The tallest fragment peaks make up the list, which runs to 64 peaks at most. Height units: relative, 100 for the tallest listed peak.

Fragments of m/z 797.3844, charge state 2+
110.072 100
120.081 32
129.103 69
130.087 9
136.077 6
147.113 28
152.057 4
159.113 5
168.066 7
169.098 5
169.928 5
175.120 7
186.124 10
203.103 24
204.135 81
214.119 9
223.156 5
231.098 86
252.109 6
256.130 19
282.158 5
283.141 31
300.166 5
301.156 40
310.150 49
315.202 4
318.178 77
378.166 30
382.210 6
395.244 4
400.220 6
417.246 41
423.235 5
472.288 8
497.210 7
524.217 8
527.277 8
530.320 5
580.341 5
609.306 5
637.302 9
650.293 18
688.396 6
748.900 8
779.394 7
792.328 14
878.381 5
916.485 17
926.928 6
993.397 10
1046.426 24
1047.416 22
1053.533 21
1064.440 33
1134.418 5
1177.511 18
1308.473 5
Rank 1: TEFYHNNSAIVNGK
Reliability: 99%
PTMs: none | Calculated mass: 1592.7583 Da | Share of listed intensity explained: 78% | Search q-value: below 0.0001 | Source protein: Benzoate 4-monooxygenase cytochrome P450 (NCU06327, V5IQ66) | Organism: Neurospora crassa
Interpreted peaks: 147.113 (y(1)), 204.135 (y(2)), 318.178 (y(3)), 417.246 (y(4)), 530.320 (y(5)), 688.396 (y(7)), 916.485 (y(9)), 1053.533 (y(10)), 527.277 (y(10)++), 231.098 (b(2)), 378.166 (b(3)), 792.328 (b(6)), 993.397 (b(8)), 497.210 (b(8)++), 1064.440 (b(9)), 1177.511 (b(10)), 129.103 (y(1)-H2O), 130.087 (y(1)-NH3), 186.124 (y(2)-H2O), 300.166 (y(3)-H2O), 301.156 (y(3)-NH3), 400.220 (y(4)-NH3), 1046.426 (b(9)-H2O), 1047.416 (b(9)-NH3), 524.217 (b(9)-NH3++), 203.103 (a(2)), 214.119 (int VN), 252.109 (int HN), 110.072 (imm H), 120.081 (imm F), 136.077 (imm Y)

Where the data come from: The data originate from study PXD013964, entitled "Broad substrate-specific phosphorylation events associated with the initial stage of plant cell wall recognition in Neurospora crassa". The origin of the sample is Neurospora crassa. Experimental condition: strain: FGSC 2489; genotype: wild type; medium: Vogel's salts, pre-grown on 2% sucrose; treatment: cellobiose; dose: 0.5%; time: 2 minute. Protein digestion was performed with trypsin. The data come from Q Exactive.